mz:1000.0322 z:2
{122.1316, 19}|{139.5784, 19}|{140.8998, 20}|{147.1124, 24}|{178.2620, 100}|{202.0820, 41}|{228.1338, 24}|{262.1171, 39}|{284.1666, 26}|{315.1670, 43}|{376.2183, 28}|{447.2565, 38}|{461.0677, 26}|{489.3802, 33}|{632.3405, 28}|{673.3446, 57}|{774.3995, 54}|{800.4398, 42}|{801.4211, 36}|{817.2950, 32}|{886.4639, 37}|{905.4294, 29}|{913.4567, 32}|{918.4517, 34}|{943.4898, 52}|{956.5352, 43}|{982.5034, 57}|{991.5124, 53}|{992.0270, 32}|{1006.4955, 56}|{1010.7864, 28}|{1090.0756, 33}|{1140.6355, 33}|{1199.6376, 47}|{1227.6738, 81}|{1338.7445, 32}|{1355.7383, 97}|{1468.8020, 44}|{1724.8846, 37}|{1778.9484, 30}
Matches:
* INSSEIQSAIRPAGQATQK | 99%
Mods: none
Formula: C83H143N27O30
Precursor error: +0.2 ppm
Backbone bonds with an ion: 14 of 18
Assigned peaks: 147.1124 y1, 202.0820 internal NS, 228.1338 b2, 315.1670 b3, 376.2183 y3, 447.2565 y4, 632.3405 y6, 800.4398 y8, 886.4639 y17^2+, 918.4517 b18-NH3^2+, 943.4898 y18^2+, 956.5352 y9, 991.5124 prec-NH3^2+, 1140.6355 y11, 1199.6376 b11, 1227.6738 y12, 1355.7383 y13, 1468.8020 y14, 1724.8846 b17

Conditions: Sample conditions: organism: Saccharomyces cerevisiae. The peptides come from proteins digested with trypsin. Fragmentation method: HCD.